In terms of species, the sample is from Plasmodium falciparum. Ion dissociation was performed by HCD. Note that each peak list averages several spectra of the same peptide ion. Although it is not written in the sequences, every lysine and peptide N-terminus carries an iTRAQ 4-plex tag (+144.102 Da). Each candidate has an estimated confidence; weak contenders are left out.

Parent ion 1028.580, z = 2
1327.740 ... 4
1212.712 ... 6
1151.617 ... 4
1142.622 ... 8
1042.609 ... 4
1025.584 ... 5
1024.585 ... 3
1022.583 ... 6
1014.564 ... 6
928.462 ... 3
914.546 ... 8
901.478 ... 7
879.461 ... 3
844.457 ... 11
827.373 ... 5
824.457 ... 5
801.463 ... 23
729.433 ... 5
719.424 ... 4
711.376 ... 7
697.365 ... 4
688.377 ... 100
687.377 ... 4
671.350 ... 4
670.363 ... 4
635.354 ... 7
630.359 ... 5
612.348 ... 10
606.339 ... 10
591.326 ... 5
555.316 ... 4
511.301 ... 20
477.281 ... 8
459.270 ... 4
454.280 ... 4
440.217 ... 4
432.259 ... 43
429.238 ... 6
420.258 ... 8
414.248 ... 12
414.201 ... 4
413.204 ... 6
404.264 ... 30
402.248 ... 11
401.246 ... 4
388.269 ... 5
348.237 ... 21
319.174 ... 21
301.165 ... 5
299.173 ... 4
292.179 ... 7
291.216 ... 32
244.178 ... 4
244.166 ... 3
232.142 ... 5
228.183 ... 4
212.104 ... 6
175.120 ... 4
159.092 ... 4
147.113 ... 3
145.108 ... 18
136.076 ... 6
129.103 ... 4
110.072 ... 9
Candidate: SSLPTVDGLQILPNEGK (99%)
PTMs: only the fixed ones | Chemical formula: C85[13C]6H154N22[15N]2O29
Interpreted peaks: cleaved tag (145.108) | int. PN (212.104) | b1 (232.142) | y1 (291.216) | int. GLQ (299.173) | b2-18 (301.165) | b2 (319.174) | y2 (348.237) | a3 (404.264) | int. PTVD (413.204) | int. DGLQ (414.201) | b3-18 (414.248) | b3 (432.259) | y3-18 (459.270) | y3 (477.281) | b4-18 (511.301) | y4 (591.326) | b5-18 (612.348) | b5 (630.359) | y5-18 (670.363) | y5-17 (671.350) | y5 (688.377) | b6 (729.433) | y6 (801.463) | b7 (844.457) | b8 (901.478) | y7 (914.546) | b9 (1014.564) | y8-18 (1024.585) | y8-17 (1025.584) | y8 (1042.609) | b10 (1142.622) | y10 (1212.712) | y11 (1327.740)